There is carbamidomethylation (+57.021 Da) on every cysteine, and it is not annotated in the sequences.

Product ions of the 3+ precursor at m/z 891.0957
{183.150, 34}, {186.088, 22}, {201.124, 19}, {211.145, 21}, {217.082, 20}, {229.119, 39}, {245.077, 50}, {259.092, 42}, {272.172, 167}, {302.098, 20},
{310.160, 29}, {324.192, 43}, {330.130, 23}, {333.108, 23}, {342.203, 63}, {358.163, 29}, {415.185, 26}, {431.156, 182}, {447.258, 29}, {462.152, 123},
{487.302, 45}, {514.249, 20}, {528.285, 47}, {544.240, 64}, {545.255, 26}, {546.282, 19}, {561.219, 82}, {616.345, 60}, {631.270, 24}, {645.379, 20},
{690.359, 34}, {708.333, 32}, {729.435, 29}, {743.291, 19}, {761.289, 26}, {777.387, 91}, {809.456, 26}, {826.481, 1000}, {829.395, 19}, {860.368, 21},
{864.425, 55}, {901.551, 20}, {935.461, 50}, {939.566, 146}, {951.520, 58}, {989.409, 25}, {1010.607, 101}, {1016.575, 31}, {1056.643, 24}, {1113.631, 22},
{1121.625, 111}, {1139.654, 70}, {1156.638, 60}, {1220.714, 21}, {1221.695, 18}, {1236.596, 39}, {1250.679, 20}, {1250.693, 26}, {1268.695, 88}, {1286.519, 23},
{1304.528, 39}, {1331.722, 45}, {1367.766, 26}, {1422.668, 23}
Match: DEWLSGSDVDAEVEEALPLEQALR (99%)
Calculated monoisotopic mass: 2670.2661 Da
Cleavages seen: 14 of 23
From protein: PRO22 (pro22, A0A8S8ZZ05)
Location: 974-997
Order taken from the database: D1-E2, G6-V9, D10-E12, Q21-R24
Ion assignments: 487.302 (y4), 616.345 (y5 +E), 729.435 (y6 +L), 826.481 (y7 +P), 939.566 (y8 +L), 1010.607 (y9 +A), 1139.654 (y10 +E), 1268.695 (y11 +E), 1367.766 (y12 +V), 245.077 (b2 +DE), 431.156 (b3 +W), 544.240 (b4 +L), 631.270 (b5 +S), 989.409 (b9), 1304.528 (b12 +DAE), 809.456 (y7-NH3), 1121.625 (y10-H2O), 1250.679 (y11-H2O), 1286.519 (b12-H2O), 217.082 (a2), 183.150 (int LP-CO), 201.124 (int LS), 211.145 (int LP), 229.119 (int EV), 259.092 (int EE), 330.130 (int DVD), 358.163 (int EVE), 415.185 (int VDAE)

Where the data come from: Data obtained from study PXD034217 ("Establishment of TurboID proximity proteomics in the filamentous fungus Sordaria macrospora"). Species sampled: Sordaria macrospora. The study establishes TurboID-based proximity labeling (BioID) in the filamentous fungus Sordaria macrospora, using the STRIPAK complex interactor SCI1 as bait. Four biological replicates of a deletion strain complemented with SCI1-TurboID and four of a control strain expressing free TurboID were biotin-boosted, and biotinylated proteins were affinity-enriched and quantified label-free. Peptides were produced with trypsin as the protease. Measured on Q Exactive HF. Multiply charged fragments may be listed at their singly charged m/z, since the data were charge-deconvoluted.